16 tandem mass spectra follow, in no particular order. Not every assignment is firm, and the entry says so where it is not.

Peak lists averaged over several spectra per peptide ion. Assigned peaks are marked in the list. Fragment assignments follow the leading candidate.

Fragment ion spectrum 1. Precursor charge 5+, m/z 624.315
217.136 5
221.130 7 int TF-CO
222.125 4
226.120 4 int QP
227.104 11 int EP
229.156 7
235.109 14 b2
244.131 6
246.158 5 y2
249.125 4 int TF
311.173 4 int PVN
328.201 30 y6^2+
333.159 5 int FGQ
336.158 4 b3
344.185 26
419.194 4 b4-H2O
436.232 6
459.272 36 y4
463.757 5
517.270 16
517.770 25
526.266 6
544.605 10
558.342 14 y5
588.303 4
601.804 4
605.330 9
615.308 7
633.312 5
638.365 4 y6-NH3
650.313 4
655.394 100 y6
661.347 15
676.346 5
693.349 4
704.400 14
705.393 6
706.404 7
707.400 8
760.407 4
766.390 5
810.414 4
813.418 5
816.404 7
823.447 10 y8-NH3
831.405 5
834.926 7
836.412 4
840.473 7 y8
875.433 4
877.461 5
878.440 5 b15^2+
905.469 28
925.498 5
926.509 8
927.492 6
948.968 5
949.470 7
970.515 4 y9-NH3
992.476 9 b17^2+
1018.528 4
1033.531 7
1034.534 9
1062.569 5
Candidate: AYTTFSQTKNDQLKEPMFFGQPVNVAR (confidence 0.90)

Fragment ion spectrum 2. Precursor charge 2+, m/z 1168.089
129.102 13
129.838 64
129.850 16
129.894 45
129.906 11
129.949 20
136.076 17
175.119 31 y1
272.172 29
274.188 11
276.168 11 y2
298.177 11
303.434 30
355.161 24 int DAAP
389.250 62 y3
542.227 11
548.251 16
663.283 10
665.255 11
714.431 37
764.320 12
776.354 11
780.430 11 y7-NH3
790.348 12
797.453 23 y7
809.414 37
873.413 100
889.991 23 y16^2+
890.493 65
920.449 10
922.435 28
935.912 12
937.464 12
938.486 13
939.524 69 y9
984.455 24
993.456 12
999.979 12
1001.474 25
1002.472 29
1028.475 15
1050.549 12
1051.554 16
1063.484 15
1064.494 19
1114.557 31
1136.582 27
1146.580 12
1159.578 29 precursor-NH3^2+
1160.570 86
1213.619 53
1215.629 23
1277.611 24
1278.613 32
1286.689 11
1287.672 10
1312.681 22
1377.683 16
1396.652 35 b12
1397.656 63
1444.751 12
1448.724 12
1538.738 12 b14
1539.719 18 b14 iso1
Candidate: C[Pyro-carbamidomethyl]QLGDRLNIEVDAAPPVDLTR (confidence 0.90)

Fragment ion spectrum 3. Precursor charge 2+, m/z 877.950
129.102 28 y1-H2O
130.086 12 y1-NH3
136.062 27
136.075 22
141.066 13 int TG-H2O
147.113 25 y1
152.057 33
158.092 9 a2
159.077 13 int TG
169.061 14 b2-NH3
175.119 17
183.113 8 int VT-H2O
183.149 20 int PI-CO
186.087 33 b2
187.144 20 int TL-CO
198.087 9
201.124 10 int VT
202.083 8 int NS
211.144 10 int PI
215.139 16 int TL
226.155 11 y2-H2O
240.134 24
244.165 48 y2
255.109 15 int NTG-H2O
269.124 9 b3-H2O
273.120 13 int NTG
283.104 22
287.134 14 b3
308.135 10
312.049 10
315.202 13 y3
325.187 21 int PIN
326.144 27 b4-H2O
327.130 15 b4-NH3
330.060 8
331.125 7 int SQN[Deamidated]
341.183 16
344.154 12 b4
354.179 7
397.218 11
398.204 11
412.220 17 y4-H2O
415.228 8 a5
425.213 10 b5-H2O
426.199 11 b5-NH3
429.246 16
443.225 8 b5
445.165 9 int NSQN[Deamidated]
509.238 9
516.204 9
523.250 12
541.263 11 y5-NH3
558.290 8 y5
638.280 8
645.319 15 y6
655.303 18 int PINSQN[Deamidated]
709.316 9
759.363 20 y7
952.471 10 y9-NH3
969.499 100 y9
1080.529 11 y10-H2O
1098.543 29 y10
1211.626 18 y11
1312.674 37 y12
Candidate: ANTGVTLEPINSQN[Deamidated]APK (confidence 0.95)

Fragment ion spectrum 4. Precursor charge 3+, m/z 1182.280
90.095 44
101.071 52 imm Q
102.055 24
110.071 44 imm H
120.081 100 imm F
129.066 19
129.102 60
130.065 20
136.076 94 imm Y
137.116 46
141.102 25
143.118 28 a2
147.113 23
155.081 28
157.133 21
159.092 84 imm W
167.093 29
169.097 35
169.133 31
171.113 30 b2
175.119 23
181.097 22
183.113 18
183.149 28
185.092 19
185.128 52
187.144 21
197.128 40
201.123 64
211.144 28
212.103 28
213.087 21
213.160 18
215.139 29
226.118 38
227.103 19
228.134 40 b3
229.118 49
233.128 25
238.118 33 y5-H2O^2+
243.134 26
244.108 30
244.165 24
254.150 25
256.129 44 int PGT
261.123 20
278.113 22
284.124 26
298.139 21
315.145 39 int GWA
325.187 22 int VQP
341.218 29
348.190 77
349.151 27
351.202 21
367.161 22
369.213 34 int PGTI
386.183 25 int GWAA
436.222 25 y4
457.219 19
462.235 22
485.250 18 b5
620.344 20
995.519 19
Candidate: AVGWAALQYVQPGTIVGVGTGSTAAHFIDALGTMKG (confidence 0.60)

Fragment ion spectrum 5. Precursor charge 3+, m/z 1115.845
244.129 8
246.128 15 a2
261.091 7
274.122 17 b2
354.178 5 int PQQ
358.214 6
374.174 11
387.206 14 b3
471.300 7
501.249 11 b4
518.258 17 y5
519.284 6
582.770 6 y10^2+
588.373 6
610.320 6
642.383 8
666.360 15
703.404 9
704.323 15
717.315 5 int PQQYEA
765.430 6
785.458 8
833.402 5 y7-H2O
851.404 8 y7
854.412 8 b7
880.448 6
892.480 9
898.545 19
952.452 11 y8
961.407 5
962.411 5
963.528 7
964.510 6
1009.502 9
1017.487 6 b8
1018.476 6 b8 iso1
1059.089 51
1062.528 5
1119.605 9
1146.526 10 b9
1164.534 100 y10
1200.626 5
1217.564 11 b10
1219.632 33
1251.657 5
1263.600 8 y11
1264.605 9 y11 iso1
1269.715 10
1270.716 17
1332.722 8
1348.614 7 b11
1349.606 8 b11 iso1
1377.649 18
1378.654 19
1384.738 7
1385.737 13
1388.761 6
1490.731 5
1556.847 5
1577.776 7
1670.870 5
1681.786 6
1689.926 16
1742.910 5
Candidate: C[Carbamidomethyl]LINPQQYEAMYQQSIN[Deamidated]VPDTFWGEQGK (confidence 0.70) or C[Carbamidomethyl]LINPQQYEAMYQ[Deamidated]QSINVPDTFWGEQGK (confidence 0.15) or C[Carbamidomethyl]LINPQQYEAMYQQ[Deamidated]SINVPDTFWGEQGK (confidence 0.10)

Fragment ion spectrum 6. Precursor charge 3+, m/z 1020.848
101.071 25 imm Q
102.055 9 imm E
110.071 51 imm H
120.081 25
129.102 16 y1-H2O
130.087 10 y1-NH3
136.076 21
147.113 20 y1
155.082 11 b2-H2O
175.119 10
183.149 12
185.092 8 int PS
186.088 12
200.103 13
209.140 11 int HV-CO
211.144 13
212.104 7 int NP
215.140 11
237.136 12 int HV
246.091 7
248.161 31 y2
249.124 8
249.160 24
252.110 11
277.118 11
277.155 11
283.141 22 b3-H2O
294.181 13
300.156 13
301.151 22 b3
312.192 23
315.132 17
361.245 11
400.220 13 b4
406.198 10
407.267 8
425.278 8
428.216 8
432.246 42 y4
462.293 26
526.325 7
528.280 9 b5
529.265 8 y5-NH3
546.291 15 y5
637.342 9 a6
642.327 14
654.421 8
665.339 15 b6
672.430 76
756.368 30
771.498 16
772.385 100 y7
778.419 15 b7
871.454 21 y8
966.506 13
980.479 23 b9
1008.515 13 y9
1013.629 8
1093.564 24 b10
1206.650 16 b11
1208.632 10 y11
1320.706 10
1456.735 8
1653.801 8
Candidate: ATQVQHLSDLLN[Deamidated]MSDVVSLHVPENPSTK (confidence 0.99)

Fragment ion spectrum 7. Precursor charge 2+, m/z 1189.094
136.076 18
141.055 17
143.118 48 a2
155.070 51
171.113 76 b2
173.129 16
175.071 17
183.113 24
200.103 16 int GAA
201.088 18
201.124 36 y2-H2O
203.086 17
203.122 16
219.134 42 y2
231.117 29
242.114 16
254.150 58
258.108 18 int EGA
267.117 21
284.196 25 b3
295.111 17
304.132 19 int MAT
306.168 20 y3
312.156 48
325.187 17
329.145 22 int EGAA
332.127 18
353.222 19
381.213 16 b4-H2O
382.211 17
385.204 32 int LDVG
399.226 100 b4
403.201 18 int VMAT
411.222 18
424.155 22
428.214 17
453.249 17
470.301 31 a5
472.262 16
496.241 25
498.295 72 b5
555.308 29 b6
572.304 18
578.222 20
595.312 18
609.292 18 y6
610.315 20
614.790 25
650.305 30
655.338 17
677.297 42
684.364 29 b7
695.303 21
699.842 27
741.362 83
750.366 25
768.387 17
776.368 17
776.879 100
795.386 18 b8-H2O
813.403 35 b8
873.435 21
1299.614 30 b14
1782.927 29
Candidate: AVLDVGEEGTEGAAVTAVVMATSSL (confidence 0.90)

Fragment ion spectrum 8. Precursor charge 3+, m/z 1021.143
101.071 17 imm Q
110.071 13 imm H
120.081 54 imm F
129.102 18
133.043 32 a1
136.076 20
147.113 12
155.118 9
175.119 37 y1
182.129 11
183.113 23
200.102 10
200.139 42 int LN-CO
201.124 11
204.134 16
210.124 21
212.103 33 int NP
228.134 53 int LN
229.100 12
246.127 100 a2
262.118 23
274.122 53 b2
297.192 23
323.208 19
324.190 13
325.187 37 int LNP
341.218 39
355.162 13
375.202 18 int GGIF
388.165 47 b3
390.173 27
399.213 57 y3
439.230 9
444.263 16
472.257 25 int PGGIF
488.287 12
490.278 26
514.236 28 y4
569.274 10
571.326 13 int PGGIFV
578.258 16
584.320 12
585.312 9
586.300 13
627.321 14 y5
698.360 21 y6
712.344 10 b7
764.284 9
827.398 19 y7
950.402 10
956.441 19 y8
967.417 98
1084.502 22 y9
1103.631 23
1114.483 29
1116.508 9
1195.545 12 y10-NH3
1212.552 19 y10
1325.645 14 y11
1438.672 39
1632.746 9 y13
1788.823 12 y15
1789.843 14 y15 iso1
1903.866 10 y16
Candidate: C[Carbamidomethyl]LNPGGIFVAQ[Deamidated]N[Deamidated]GVC[Carbamidomethyl]FLQQEEAIDSHR (confidence 0.65) or C[Carbamidomethyl]LN[Deamidated]PGGIFVAQN[Deamidated]GVC[Carbamidomethyl]FLQQEEAIDSHR (confidence 0.35)

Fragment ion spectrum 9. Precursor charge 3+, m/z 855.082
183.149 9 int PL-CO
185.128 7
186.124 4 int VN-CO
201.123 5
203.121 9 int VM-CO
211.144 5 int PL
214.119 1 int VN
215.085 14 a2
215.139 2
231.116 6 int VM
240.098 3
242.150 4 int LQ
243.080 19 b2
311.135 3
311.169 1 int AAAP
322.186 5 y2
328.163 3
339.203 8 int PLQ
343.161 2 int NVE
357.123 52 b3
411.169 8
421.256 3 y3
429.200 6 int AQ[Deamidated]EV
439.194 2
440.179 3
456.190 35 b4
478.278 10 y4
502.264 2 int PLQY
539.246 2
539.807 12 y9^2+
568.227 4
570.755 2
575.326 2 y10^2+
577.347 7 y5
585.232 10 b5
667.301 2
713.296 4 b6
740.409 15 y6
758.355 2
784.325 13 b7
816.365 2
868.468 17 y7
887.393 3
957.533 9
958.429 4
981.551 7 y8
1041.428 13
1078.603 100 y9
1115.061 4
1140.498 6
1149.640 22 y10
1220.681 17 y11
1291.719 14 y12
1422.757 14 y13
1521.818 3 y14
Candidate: C[Pyro-carbamidomethyl]VNVEQAQ[Deamidated]EVMAAAPLQYVGVFR (confidence 0.98)

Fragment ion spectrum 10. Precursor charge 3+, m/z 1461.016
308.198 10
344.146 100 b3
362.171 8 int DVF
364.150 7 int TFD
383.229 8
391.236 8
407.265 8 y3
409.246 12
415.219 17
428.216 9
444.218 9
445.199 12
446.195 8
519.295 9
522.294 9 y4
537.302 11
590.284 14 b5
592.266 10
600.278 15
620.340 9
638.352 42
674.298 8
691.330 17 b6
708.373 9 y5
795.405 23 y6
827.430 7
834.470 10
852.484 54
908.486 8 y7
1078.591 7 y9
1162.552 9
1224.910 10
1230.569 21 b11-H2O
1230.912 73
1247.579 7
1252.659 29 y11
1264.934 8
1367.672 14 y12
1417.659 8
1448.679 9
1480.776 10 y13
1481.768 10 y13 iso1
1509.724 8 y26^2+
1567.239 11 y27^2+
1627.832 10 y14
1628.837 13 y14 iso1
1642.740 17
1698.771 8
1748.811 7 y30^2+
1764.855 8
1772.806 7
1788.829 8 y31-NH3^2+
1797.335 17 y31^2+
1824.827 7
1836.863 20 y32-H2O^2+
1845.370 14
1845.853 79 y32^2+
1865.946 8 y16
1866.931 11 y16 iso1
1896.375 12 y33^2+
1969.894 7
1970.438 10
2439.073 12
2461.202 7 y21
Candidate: DLDVFTPPTFDDEEVAEHTN[Deamidated]LETHFIDSSGLISWDLFK (confidence 0.99)

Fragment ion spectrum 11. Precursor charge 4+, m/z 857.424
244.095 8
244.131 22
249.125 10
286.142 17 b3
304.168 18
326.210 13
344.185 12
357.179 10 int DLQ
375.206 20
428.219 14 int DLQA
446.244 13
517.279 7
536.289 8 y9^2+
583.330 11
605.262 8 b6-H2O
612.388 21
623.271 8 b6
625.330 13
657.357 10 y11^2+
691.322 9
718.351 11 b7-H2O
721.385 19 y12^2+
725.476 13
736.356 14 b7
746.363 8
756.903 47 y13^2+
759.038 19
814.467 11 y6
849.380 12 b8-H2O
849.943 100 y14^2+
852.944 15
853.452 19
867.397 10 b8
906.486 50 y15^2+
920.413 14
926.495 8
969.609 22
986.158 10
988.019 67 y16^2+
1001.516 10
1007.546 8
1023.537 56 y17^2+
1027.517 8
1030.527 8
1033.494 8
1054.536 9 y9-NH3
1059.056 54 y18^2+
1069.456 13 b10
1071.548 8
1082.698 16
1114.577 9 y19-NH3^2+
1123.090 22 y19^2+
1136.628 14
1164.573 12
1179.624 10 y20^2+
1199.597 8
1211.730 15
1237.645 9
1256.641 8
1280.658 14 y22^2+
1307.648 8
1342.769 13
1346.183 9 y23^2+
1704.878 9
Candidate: DIGSSYLMSDLQAAYLWAQLEAADRINQQR (confidence 0.99)

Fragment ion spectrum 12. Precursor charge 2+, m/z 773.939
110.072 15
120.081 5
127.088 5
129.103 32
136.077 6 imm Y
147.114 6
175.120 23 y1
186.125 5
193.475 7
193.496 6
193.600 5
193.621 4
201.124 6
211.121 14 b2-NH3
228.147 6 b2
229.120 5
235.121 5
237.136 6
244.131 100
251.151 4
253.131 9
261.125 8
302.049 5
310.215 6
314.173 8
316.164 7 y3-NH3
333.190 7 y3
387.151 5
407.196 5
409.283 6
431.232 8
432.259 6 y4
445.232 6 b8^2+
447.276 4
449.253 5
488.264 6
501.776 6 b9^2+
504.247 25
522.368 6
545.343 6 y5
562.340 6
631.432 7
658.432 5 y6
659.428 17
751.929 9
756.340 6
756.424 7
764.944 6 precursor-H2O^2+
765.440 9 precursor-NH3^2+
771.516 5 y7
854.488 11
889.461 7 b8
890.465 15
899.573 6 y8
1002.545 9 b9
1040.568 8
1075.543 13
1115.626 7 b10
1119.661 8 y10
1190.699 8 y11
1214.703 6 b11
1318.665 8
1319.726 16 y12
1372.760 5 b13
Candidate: AREAGYQLIIVTGR (confidence 0.99)

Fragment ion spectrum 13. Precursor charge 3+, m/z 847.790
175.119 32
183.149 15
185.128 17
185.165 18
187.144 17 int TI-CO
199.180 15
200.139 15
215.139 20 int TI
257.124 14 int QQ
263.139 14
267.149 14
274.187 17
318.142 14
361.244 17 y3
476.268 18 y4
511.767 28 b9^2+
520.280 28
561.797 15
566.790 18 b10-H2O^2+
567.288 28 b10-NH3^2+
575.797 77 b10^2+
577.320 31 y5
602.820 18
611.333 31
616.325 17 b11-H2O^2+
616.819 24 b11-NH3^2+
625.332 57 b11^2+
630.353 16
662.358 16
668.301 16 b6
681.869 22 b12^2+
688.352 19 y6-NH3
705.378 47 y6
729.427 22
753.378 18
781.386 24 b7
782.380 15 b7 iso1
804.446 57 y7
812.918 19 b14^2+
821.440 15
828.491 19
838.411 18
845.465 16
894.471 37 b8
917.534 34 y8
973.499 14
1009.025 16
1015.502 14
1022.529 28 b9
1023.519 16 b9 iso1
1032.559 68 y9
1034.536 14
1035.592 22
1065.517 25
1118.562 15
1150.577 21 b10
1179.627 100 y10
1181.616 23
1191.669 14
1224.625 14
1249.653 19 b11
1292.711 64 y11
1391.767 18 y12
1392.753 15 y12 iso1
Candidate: ATDKDHLLQQVLFDLVQTDTIK (confidence 0.99)

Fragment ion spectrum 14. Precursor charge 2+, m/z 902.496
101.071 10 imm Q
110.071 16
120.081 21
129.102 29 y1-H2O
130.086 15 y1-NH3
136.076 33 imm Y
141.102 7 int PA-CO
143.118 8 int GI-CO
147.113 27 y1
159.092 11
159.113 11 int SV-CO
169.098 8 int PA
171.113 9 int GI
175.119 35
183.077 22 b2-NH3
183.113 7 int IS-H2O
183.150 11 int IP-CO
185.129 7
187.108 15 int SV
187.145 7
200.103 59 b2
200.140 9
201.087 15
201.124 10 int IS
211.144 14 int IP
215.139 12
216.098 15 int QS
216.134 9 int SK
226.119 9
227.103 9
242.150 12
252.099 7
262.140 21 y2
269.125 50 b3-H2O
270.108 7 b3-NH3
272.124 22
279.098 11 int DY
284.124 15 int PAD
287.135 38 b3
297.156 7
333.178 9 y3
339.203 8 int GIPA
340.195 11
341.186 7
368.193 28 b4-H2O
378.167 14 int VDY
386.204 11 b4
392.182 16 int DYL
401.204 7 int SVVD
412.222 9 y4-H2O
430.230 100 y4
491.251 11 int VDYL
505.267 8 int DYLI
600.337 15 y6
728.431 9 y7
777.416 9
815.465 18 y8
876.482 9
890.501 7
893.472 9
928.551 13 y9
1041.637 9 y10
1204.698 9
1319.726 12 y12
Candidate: AQSVVDYLISKGIPADK (confidence 0.99)

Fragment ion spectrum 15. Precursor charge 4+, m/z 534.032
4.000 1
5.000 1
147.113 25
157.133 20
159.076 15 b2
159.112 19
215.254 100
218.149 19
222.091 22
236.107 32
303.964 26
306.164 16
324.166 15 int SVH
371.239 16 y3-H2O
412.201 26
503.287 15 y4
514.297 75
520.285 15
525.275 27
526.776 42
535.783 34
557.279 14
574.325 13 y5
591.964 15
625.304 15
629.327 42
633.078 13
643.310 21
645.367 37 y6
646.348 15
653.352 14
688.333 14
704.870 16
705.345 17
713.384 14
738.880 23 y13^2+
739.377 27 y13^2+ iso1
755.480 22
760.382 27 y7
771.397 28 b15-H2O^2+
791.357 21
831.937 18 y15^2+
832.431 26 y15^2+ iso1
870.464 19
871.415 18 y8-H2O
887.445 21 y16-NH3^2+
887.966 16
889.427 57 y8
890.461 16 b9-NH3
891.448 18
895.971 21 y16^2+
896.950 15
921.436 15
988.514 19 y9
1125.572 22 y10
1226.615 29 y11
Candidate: ASAIQSVHITHVEDAANTLR (confidence 0.99)

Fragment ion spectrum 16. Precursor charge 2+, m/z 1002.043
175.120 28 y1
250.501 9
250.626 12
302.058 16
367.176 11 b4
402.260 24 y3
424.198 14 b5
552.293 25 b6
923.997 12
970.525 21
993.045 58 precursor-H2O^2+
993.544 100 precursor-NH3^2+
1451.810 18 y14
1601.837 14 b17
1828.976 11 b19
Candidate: ASAHGKPSGILAPVEADARR (confidence 0.90)

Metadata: Sample from Escherichia coli. The spectra were recorded with HCD fragmentation.